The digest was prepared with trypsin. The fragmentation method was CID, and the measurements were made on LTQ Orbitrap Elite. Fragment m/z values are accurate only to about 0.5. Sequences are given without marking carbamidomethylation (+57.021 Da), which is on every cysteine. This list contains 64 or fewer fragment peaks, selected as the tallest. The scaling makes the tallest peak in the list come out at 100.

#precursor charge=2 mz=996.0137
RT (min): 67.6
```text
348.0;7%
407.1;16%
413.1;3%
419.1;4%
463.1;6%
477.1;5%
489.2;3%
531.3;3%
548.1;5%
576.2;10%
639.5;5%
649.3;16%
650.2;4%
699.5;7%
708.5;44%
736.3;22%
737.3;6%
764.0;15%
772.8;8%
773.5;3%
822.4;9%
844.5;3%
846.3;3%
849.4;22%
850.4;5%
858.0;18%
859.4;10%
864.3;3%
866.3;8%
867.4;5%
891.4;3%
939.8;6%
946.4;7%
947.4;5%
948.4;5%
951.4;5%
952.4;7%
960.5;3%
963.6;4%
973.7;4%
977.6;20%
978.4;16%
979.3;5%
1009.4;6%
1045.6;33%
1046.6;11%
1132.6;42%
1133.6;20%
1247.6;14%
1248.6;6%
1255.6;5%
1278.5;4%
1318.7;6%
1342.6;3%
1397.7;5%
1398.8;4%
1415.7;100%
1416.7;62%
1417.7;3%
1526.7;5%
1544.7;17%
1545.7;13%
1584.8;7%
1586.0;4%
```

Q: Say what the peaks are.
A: 407.1 -> y4, 649.3 -> y7, 736.3 -> y8, 849.4 -> y9, 1045.6 -> y11, 1132.6 -> y12, 1247.6 -> y13, 1318.7 -> y14, 1415.7 -> y15, 708.5 -> y15^2, 1544.7 -> y16, 772.8 -> y16^2, 822.4 -> y17^2, 858.0 -> y18^2, 348.0 -> b3, 576.2 -> b5, 859.4 -> b8, 946.4 -> b9, 1255.6 -> b12, 1342.6 -> b13, 1584.8 -> b16, 1397.7 -> y15-H2O, 1526.7 -> y16-H2O, 764.0 -> y16-H2O^2, 419.1 -> a4, 650.2 -> y7 M+1, 737.3 -> y8 M+1, 850.4 -> y9 M+1, 947.4 -> b9 M+1, 1046.6 -> y11 M+1, 1133.6 -> y12 M+1, 1248.6 -> y13 M+1, 1398.8 -> y15-H2O M+1, 1416.7 -> y15 M+1, 1545.7 -> y16 M+1, 1586.0 -> b16 M+1

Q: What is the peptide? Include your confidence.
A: IYAVEPADSPVLSGGKPGPH
Match confidence: 99%

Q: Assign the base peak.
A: Assignment for m/z 1415.7: y15, i.e. the last 15 residues (PADSPVLSGGKPGPH), charge 1+.

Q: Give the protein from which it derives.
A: Cysteine synthase (HNR31_003544, A0A7W0BZF2), residues 199 to 218.